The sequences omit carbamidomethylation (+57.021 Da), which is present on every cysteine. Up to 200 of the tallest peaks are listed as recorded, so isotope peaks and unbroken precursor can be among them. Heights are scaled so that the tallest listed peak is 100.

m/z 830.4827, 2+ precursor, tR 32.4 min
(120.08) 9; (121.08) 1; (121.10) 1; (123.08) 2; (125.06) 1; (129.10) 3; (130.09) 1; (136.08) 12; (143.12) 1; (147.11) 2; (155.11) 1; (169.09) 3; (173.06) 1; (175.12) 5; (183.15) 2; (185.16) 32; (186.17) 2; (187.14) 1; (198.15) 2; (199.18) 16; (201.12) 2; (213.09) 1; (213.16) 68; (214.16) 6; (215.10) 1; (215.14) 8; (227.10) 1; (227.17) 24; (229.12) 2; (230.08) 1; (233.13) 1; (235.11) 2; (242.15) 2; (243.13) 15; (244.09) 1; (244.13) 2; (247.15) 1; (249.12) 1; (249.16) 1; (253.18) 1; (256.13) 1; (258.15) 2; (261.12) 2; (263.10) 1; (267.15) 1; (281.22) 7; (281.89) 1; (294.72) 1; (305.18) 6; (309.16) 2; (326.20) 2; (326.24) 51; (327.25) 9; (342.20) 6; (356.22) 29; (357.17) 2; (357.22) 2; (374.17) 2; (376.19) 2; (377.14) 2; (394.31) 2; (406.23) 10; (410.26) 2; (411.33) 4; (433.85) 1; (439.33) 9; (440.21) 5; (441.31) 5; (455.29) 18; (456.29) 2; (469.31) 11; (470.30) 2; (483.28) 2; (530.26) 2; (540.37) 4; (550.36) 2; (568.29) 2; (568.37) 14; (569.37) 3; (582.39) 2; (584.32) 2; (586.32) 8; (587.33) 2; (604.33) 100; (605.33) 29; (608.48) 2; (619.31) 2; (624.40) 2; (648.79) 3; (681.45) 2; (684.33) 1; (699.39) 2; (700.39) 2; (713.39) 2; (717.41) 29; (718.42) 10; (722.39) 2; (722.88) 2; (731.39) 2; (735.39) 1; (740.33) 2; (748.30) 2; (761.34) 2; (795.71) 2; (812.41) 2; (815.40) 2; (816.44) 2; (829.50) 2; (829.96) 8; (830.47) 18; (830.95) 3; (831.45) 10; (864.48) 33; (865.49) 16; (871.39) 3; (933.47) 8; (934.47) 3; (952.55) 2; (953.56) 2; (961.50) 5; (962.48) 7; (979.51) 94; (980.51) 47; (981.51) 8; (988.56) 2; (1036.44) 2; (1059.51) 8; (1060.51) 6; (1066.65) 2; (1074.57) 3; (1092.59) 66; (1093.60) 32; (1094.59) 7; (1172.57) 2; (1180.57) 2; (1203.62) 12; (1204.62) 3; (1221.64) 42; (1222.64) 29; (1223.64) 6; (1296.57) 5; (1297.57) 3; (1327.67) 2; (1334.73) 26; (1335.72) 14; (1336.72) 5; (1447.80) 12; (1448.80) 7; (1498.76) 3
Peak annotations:
ion	m/z
y6	604.33
y9	979.51
b2	213.16
y10	1092.59
b3	326.24
y9 iso1	980.51
y11	1221.64
y8	864.48
y10 iso1	1093.60
a2	185.16
y7	717.41
int(LLE)	356.22
y11 iso1	1222.64
y6 iso1	605.33
y12	1334.73
int(LL)	227.17
int(VLLE)	455.29
y8 iso1	865.49
int(LL-CO)	199.18
int(LE)	243.13
y12 iso1	1335.72
b5	568.37
y11-H2O	1203.62
y13	1447.80
y4	406.23
y7 iso1	718.42
F immonium	120.08
b4	439.33
b3 iso1	327.25
y9 iso2	981.51
y6-H2O	586.32
int(LE-CO)	215.14
y13 iso1	1448.80
y9-NH3	962.48
b2 iso1	214.16
y3	305.18
y11 iso2	1223.64
y9-H2O	961.50
y12 iso2	1336.72
a5	540.37
b5 iso1	569.37
y11-H2O iso1	1204.62
y1-H2O	129.10
y10-H2O	1074.57
y1	147.11
int(LN[+0.9840]F)	376.19
b6	681.45
int(VLLE) iso1	456.29
int(N[+0.9840]F-CO)	235.11
y7-NH3	700.39
a2 iso1	186.17
int(LLE) iso1	357.22
int(LN[+0.9840])	229.12
b5-H2O	550.36
int(LE) iso1	244.13
int(LN[+0.9840]-CO)	201.12
int(N[+0.9840]F)	263.10
y1-NH3	130.09
F immonium iso1	121.08
Top candidate: LVLLELN[+0.9840]FLPTTGTK
ID confidence: 99%
Modified residues: deamidation on N7; Calculated monoisotopic mass: 1658.9495 Da; Share of listed intensity explained: 80%; Protein match: 26S proteasome non-ATPase regulatory subunit 8 (PSMD8, P48556); Location: 121-135; Species: Homo sapiens; Measured neutral mass: 1658.951 Da; Residues the ladder does not order: L1-V2, P10-T11, G13-T14

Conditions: Sample origin: Homo sapiens. The sample: run type: fraction series; strain: HEK293; material: cells; fraction: 07. Proteins were subjected to digestion with trypsin. MS/MS fragmentation: HCD.